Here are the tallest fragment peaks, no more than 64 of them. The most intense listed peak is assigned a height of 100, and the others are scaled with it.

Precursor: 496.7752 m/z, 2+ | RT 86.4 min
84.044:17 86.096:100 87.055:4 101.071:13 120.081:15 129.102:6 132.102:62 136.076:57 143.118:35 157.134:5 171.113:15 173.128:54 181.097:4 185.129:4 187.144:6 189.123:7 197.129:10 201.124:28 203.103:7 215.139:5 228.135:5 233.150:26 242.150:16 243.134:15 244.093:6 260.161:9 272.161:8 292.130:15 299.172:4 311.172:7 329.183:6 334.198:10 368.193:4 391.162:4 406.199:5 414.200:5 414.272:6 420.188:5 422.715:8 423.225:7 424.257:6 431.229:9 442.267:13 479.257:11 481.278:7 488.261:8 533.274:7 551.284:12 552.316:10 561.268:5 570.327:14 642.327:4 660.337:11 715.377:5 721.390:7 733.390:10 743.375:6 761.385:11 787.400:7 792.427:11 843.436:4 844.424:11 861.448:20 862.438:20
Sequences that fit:
* SLAGLGAYQL (0.99)
Formula: C45H73N11O14 | Calculated monoisotopic mass: 991.5338 Da | Error: +2.0 ppm | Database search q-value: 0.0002 | Measured neutral mass: 991.536 Da | Order taken from the database: S1-L2, G6-A7
Peak annotations:
84.044 17 Imm-Q-NH3
86.096 100 Imm-L/I
87.055 4 unknown
101.071 13 Imm-Q
120.081 15 unknown
129.102 6 unknown
132.102 62 y(1)
136.076 57 Imm-Y
143.118 35 internal GL-CO
157.134 5 internal LA-CO
171.113 15 internal GL
173.128 54 a(2)
181.097 4 unknown
185.129 4 internal LA
187.144 6 unknown
189.123 7 unknown
197.129 10 unknown
201.124 28 b(2)
203.103 7 unknown
215.139 5 unknown
228.135 5 internal GLG
233.150 26 unknown
242.150 16 y(2)-H2O
243.134 15 y(2)-NH3
244.093 6 unknown
260.161 9 y(2)
272.161 8 b(3)
292.130 15 internal YQ
299.172 4 internal AGLG
311.172 7 b(4)-H2O
329.183 6 b(4)
334.198 10 unknown
368.193 4 unknown
391.162 4 unknown
406.199 5 y(3)-NH3
414.200 5 unknown
414.272 6 a(5)
420.188 5 internal GAYQ
422.715 8 unknown
423.225 7 y(3)
424.257 6 b(5)-H2O
431.229 9 unknown
442.267 13 b(5)
479.257 11 unknown
481.278 7 b(6)-H2O
488.261 8 precursor-NH3²⁺
533.274 7 unknown
551.284 12 y(5)
552.316 10 b(7)-H2O
561.268 5 unknown
570.327 14 b(7)
642.327 4 unknown
660.337 11 unknown
715.377 5 b(8)-H2O
721.390 7 y(7)
733.390 10 b(8)
743.375 6 unknown
761.385 11 unknown
787.400 7 unknown
792.427 11 y(8)
843.436 4 b(9)-H2O
844.424 11 b(9)-NH3
861.448 20 b(9)
862.438 20 unknown

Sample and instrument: This one is from Homo sapiens. The sample: run type: fraction series; strain: SK-N-MC expressing HLA-A*02:01; material: cells; health: Ewing sarcoma; treatment: interferon gamma; dose: 100 IU/mL; time: 24 h; extract: HLA class I peptides (bb7.2 immunoprecipitation); fraction: 5. Digestion protocol: none (no protease). Precursors were fragmented using HCD; instrument: Orbitrap Fusion.